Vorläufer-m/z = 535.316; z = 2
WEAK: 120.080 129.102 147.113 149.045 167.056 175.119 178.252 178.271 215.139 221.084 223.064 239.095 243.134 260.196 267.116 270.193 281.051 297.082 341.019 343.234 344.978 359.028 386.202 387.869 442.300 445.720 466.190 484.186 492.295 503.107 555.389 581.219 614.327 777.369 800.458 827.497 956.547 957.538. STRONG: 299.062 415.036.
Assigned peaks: {"y1 +K": 147.113, "y3 +PV": 343.234, "y4 +V": 442.300, "y5 +I": 555.389, "y8 +GNT": 827.497, "y9 +E": 956.547, "b2 +IE": 243.134, "y1-H2O": 129.102, "a2": 215.139}
Assignment: IEGNTIVPVK - firm, 99%
Modified residues: none
Molecular formula: C48H84N12O15
Monoisotopic mass: 1068.6179 Da
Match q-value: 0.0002
From protein: V-set and immunoglobulin domain-containing protein 1 (Vsig1, Q9D2J4)
Protein positions: 179-188
Protein's organism: Mus musculus

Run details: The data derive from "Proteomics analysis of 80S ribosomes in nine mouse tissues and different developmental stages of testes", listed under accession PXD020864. The origin of the sample is Mus musculus. Experimental condition: material: testis; time: adult; extract: 80S ribosome (monosome) proteins. Proteolysis was carried out with trypsin. Which instrument and fragmentation? Orbitrap Fusion Lumos and HCD.